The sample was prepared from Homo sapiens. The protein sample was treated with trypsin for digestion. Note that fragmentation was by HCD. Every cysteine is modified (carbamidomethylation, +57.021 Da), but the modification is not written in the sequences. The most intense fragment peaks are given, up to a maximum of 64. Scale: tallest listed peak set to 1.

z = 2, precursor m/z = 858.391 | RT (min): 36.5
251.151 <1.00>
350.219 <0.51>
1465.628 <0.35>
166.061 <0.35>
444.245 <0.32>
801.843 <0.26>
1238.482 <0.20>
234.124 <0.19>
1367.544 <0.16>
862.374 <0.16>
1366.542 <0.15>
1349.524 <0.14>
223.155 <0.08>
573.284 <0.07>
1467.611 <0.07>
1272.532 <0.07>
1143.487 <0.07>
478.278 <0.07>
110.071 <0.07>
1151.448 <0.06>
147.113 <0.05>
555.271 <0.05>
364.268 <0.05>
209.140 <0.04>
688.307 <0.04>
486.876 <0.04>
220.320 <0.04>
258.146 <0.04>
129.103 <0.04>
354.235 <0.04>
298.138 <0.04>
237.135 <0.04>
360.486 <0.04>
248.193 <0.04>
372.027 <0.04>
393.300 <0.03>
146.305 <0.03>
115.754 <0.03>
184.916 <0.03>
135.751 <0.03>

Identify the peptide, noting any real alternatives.
IHVQSSSDSSDEPAEK (99%)

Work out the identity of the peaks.
110.07 is imm. H, 129.10 is y1-18, 147.11 is y1, 209.14 is internal-HV-28, 223.16 is a2, 237.14 is internal-HV, 251.15 is b2, 258.15 is y2-18, 298.14 is internal-EPA, 350.22 is b3, 444.25 is y4, 478.28 is b4, 555.27 is y5-18, 573.28 is y5, 688.31 is y6, 801.84 is y15^2, 862.37 is y8, 1143.49 is b11, 1151.45 is y11, 1238.48 is y12, 1272.53 is b12, 1349.52 is y13-17, 1366.54 is y13, 1367.54 is y13 isotope, 1465.63 is y14

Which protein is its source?
Cotranscriptional regulator ARB2A (ARB2A, Q8WUF8), residues 211 to 226.